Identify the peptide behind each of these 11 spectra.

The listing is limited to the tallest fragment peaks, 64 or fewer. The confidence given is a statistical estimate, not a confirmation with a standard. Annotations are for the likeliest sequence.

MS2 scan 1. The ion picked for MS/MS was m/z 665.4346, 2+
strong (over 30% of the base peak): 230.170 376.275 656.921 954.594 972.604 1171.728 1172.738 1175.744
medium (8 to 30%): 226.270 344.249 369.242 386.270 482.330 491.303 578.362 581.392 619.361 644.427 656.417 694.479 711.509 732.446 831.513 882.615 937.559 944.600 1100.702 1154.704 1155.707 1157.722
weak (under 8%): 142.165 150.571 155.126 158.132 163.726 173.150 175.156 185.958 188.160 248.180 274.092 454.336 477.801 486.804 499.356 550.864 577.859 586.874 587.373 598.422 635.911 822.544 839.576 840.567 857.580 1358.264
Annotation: {"376.275": "y1 +K[TMT6plex]", "491.303": "y2 +D", "619.361": "y3 +Q", "732.446": "y4 +I", "831.513": "y5 +V", "944.600": "y6 +L", "386.270": "b1 +[TMT6plex]-R", "499.356": "b2 +L", "598.422": "b3 +V", "711.509": "b4 +I", "954.594": "b6 +QD", "477.801": "b6++", "482.330": "b2-NH3", "581.392": "b3-NH3", "694.479": "b4-NH3", "822.544": "b5-NH3", "937.559": "b6-NH3", "656.921": "precursor-NH3++", "230.170": "cleaved tag"}
ID: [TMT6plex]-RLVIQDK[TMT6plex] - 99%

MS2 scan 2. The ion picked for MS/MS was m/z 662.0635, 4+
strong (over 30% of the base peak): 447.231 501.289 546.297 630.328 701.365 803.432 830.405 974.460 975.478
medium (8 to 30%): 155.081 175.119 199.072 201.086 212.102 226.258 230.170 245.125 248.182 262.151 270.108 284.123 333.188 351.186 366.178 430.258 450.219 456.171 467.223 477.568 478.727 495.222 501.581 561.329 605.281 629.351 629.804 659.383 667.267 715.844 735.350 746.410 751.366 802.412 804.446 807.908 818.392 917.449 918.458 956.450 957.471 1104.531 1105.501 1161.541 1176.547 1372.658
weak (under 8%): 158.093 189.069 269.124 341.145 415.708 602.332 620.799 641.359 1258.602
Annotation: {"175.119": "y1 +R", "262.151": "y2 +S", "333.188": "y3 +A", "447.231": "y4 +N", "546.297": "y5 +V", "659.383": "y6 +L", "746.410": "y7 +S", "803.432": "y8 +G", "918.458": "y9 +D", "975.478": "y10 +G", "1104.531": "y11 +E", "1161.541": "y12 +G", "1258.602": "y13 +P", "629.804": "y13++", "1372.658": "y15 +GG", "735.350": "y16++ +P", "430.258": "b2 +[TMT6plex]-EA", "501.289": "b3 +A", "630.328": "b4 +E", "701.365": "b5 +A", "830.405": "b6 +E", "917.449": "b7 +S", "974.460": "b8 +G", "1105.501": "b9 +M", "1176.547": "b10 +A", "158.093": "y1-NH3", "245.125": "y2-NH3", "957.471": "y10-H2O", "620.799": "y13-H2O++", "956.450": "b8-H2O", "602.332": "a4", "802.412": "a6", "155.081": "internal PG", "189.069": "internal GM", "201.086": "internal AE", "212.102": "internal PGG", "269.124": "internal GGPG", "284.123": "internal PGE", "341.145": "internal GPGE", "366.178": "internal PGGPG", "456.171": "internal PGEGD", "495.222": "internal PGGPGE", "230.170": "cleaved tag"}
ID: [TMT6plex]-EAAEAESGMAPGGPGEGDGSLVNASR - 99%

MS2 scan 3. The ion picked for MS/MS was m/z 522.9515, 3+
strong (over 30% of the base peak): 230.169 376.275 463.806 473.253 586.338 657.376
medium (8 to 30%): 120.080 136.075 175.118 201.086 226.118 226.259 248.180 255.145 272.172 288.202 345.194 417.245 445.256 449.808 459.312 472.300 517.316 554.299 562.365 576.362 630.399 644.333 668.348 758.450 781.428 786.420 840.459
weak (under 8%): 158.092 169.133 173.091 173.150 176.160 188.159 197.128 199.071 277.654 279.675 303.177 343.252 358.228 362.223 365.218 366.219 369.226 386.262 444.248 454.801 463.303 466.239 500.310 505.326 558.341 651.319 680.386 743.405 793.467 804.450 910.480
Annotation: {"175.118": "y1 +R", "288.202": "y2 +L", "417.245": "y3 +E", "554.299": "y4 +H", "277.654": "y4++", "668.348": "y5 +N", "781.428": "y6 +L", "910.480": "y7 +E", "345.194": "b1 +[TMT6plex]-D", "473.253": "b2 +Q", "586.338": "b3 +I", "657.376": "b4 +A", "786.420": "b5 +E", "158.092": "y1-NH3", "651.319": "y5-NH3", "445.256": "a2", "558.341": "a3", "230.169": "cleaved tag"}
ID: [TMT6plex]-DQIAELNHELR - 99%

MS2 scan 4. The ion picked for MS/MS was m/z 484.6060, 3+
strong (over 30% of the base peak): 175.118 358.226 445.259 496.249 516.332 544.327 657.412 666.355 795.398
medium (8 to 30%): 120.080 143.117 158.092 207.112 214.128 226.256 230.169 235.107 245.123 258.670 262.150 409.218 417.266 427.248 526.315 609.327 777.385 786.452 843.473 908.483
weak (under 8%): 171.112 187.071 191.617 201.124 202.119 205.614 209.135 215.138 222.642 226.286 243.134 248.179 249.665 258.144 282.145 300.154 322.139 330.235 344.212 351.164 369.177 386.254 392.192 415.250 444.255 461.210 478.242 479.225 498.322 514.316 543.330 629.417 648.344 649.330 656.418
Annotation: {"175.118": "y1 +R", "262.150": "y2 +S", "409.218": "y3 +F", "496.249": "y4 +S", "609.327": "y5 +L", "666.355": "y6 +G", "795.398": "y7 +E", "908.483": "y8 +L", "358.226": "b1 +[TMT6plex]-Q", "445.259": "b2 +S", "544.327": "b3 +V", "657.412": "b4 +L", "786.452": "b5 +E", "843.473": "b6 +G", "158.092": "y1-NH3", "245.123": "y2-NH3", "392.192": "y3-NH3", "478.242": "y4-H2O", "479.225": "y4-NH3", "648.344": "y6-H2O", "649.330": "y6-NH3", "777.385": "y7-H2O", "427.248": "b2-H2O", "526.315": "b3-H2O", "330.235": "a1", "417.266": "a2", "516.332": "a3", "629.417": "a4", "143.117": "internal GL-CO", "171.112": "internal GL", "187.071": "internal EG", "201.124": "internal LS", "207.112": "internal SF-CO", "215.138": "internal LE-CO", "235.107": "internal SF", "243.134": "internal LE", "258.144": "internal GLS", "282.145": "internal LEG-H2O", "300.154": "internal LEG", "322.139": "internal SFS", "120.080": "imm(F)", "230.169": "cleaved tag"}
ID: [TMT6plex]-QSVLEGLSFSR - 99%

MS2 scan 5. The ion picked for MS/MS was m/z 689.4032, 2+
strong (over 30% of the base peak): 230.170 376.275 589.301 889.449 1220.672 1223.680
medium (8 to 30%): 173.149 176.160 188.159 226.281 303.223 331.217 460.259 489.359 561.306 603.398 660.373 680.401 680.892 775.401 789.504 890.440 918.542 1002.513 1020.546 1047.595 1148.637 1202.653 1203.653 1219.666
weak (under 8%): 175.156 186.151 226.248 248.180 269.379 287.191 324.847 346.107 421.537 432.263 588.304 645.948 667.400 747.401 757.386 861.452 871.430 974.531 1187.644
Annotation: {"376.275": "y1 +K[TMT6plex]", "489.359": "y2 +L", "603.398": "y3 +N", "789.504": "y5 +VS", "918.542": "y6 +E", "331.217": "b1 +[TMT6plex]-T", "460.259": "b2 +E", "589.301": "b3 +E", "775.401": "b5 +VS", "889.449": "b6 +N", "757.386": "b5-H2O", "871.430": "b6-H2O", "303.223": "a1", "432.263": "a2", "561.306": "a3", "747.401": "a5", "861.452": "a6", "680.401": "precursor-H2O++", "680.892": "precursor-NH3++", "230.170": "cleaved tag"}
ID: [TMT6plex]-TEEVSNLK[TMT6plex] - 99%

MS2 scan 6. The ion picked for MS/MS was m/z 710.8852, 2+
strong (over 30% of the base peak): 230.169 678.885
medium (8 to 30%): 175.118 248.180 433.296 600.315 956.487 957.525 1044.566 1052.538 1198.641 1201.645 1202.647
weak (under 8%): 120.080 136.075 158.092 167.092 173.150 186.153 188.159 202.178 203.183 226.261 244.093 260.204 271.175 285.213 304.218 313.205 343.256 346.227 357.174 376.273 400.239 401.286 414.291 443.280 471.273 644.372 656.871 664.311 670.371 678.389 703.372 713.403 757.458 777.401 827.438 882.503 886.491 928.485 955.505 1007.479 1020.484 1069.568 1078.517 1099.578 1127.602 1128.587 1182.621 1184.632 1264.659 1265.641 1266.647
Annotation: {"175.118": "y1 +R", "401.286": "y3 +II", "644.372": "y5 +NE", "757.458": "y6 +I", "886.491": "y7 +E", "957.525": "y8 +A", "1044.566": "y9 +S", "664.311": "b4", "777.401": "b5 +I", "1020.484": "b7 +NE", "158.092": "y1-NH3", "271.175": "y2-NH3", "400.239": "b2-CH4SO", "471.273": "b3-CH4SO", "600.315": "b4-CH4SO", "713.403": "b5-CH4SO", "827.438": "b6-CH4SO", "956.487": "b7-CH4SO", "1069.568": "b8-CH4SO", "678.885": "precursor-CH4SO++", "230.169": "cleaved tag"}
ID: [TMT6plex]-M[Oxidation]SAEINEIIR - 99%

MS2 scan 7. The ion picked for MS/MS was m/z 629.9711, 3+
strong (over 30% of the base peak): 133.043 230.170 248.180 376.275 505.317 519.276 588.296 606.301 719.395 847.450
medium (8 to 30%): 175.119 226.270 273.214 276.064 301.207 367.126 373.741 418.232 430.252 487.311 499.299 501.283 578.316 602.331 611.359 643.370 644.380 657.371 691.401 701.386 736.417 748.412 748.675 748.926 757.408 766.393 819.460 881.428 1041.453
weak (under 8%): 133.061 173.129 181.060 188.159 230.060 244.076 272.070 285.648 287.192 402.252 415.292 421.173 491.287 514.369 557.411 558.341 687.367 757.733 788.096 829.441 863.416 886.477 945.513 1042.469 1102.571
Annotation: {"376.275": "y1 +K[TMT6plex]", "505.317": "y2 +E", "766.393": "y4 +C[Carbamidomethyl]T", "881.428": "y5 +D", "1041.453": "y6 +C[Carbamidomethyl]", "287.192": "b1 +[TMT6plex]-G", "418.232": "b2 +M", "519.276": "b3 +T", "719.395": "b5 +SL", "847.450": "b6 +Q", "487.311": "y2-H2O", "863.416": "y5-H2O", "588.296": "b4-H2O", "701.386": "b5-H2O", "829.441": "b6-H2O", "491.287": "a3", "691.401": "a5", "819.460": "a6", "276.064": "internal C[Carbamidomethyl]D", "133.043": "imm(C(cam))", "230.170": "cleaved tag"}
ID: [TMT6plex]-GMTSLQC[Carbamidomethyl]DC[Carbamidomethyl]TEK[TMT6plex] - 99%

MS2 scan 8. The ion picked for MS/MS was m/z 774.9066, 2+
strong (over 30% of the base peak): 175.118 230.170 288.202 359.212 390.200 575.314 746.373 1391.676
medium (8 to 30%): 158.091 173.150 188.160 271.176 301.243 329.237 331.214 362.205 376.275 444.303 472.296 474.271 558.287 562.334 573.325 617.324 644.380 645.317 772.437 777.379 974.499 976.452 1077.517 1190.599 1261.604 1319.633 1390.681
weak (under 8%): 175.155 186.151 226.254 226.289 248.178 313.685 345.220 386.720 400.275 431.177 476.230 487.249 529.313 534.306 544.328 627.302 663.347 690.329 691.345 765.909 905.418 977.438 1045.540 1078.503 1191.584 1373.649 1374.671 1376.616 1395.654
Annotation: {"175.118": "y1 +R", "288.202": "y2 +I", "575.314": "y5 +ASE", "690.329": "y6 +D", "777.379": "y7 +S", "905.418": "y8 +Q", "976.452": "y9 +A", "1077.517": "y10 +T", "1190.599": "y11 +I", "359.212": "b1 +[TMT6plex]-E", "472.296": "b2 +I", "644.380": "b4 +TA", "772.437": "b5 +Q", "974.499": "b7 +SD", "1045.540": "b8 +A", "1261.604": "b10 +SE", "1374.671": "b11 +I", "158.091": "y1-NH3", "271.176": "y2-NH3", "487.249": "y4-NH3", "558.287": "y5-NH3", "331.214": "a1", "444.303": "a2", "765.909": "precursor-H2O++", "230.170": "cleaved tag"}
ID: [TMT6plex]-EITAQSDASEIR - 99%

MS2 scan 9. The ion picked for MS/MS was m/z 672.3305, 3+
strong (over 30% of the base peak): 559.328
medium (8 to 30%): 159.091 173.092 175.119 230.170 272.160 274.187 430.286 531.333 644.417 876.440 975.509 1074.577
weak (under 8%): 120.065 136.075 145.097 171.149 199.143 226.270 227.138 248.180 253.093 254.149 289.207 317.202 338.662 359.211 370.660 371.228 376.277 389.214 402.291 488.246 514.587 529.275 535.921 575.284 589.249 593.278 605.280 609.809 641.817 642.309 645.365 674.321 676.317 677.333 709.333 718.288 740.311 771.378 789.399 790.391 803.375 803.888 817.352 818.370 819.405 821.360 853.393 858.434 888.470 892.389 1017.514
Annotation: {"120.065": "y1 +T", "317.202": "b1 +[TMT6plex]-S", "593.278": "b3 +M[Oxidation]E", "740.311": "b4 +M[Oxidation]", "853.393": "b5 +L", "709.333": "b10++", "676.317": "b4-CH4SO", "789.399": "b5-CH4SO", "888.470": "b6-CH4SO", "1017.514": "b7-CH4SO", "289.207": "a1", "230.170": "cleaved tag"}
ID: [TMT6plex]-SM[Oxidation]EM[Oxidation]LVEHQAHDILT - 90%

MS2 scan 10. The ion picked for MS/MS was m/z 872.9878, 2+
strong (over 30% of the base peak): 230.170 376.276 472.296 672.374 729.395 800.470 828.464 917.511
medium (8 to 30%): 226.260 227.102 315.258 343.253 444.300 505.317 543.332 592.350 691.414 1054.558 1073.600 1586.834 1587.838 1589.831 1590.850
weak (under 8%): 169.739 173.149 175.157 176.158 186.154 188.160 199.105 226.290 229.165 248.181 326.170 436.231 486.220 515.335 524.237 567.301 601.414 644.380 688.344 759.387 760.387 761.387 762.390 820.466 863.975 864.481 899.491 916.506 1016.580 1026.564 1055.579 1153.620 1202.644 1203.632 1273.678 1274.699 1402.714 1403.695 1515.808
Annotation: {"376.276": "y1 +K[TMT6plex]", "505.317": "y2 +E", "592.350": "y3 +S", "691.414": "y4 +V", "820.466": "y5 +E", "917.511": "y6 +P", "1016.580": "y7 +V", "1073.600": "y8 +G", "1202.644": "y9 +E", "1273.678": "y10 +A", "1402.714": "y11 +E", "343.253": "b1 +[TMT6plex]-L", "472.296": "b2 +E", "543.332": "b3 +A", "672.374": "b4 +E", "729.395": "b5 +G", "828.464": "b6 +V", "1054.558": "b8 +PE", "1153.620": "b9 +V", "315.258": "a1", "444.300": "a2", "515.335": "a3", "644.380": "a4", "800.470": "a6", "1026.564": "a8", "863.975": "precursor-H2O++", "864.481": "precursor-NH3++", "199.105": "internal PE-CO", "227.102": "internal PE", "326.170": "internal VPE", "230.170": "cleaved tag"}
ID: [TMT6plex]-LEAEGVPEVSEK[TMT6plex] - 99%

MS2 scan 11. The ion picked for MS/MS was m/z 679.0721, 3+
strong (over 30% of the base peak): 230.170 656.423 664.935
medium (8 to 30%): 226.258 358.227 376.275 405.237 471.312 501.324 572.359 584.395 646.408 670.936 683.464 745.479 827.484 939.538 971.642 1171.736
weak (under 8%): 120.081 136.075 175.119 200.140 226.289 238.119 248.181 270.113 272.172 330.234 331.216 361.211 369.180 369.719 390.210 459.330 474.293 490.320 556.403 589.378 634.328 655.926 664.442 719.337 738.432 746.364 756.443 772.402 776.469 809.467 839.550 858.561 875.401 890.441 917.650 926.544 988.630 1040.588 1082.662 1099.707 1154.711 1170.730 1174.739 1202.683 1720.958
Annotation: {"376.275": "y1 +K[TMT6plex]", "917.650": "y4 +AIK[TMT6plex]", "459.330": "y4++", "361.211": "b1 +[TMT6plex]-M", "474.293": "b2 +I", "634.328": "b3 +C[Carbamidomethyl]", "890.441": "b5 +QQ", "230.170": "cleaved tag"}
ID: [TMT6plex]-MIC[Carbamidomethyl]QQVEAIK[TMT6plex]K[TMT6plex] - 90%

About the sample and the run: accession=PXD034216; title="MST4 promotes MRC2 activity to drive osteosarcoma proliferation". The sample analysed here came from Homo sapiens. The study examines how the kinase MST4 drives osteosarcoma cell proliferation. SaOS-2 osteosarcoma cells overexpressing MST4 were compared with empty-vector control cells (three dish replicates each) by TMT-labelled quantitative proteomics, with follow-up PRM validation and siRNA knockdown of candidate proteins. Conditions of this sample: strain: SaOS-2; material: osteosarcoma cells; tmt mix: MST4 overexpression and empty vector control, three replicates each. Protease for the digest: trypsin. Spectra were recorded on Orbitrap Fusion using HCD fragmentation.